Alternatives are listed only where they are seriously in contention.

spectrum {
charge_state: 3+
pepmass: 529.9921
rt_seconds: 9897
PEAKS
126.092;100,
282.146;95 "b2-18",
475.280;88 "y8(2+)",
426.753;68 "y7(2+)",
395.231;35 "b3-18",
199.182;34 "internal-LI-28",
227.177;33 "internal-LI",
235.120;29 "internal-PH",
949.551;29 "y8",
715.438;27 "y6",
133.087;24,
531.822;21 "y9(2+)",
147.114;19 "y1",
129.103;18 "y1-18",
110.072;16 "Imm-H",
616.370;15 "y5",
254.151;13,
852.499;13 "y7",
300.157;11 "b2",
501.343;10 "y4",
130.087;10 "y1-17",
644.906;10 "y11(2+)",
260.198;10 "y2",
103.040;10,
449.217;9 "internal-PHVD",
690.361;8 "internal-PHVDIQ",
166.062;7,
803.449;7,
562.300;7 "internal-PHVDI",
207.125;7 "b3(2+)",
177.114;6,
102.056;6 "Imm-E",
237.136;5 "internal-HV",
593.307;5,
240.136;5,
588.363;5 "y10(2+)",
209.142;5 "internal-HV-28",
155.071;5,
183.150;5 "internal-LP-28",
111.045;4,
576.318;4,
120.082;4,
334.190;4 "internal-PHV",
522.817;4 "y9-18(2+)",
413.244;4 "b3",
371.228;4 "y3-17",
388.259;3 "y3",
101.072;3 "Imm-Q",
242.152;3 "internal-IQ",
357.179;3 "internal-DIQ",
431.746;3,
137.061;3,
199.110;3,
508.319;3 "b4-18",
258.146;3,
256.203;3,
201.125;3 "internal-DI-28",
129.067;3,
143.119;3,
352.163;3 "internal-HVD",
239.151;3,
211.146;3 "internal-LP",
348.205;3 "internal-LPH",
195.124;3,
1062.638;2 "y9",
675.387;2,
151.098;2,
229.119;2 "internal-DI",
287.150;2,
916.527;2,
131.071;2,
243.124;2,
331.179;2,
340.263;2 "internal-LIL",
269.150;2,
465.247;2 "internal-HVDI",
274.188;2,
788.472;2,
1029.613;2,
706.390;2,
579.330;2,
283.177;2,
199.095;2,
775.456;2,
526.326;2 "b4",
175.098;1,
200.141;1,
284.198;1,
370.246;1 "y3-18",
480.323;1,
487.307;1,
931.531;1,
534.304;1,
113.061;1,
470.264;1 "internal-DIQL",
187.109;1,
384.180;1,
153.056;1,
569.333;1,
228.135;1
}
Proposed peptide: (ac)-EKLILPHVDIQLK (95%)
Formula: C74H126N18O20
Explained intensity: 72%
Bond coverage: 11 of 12
Taxon: Homo sapiens

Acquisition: Source organism: Homo sapiens. Recorded for this sample: method: Q Exactive, LC-MS/MS. Protein digestion was performed with trypsin. Which fragmentation method? HCD.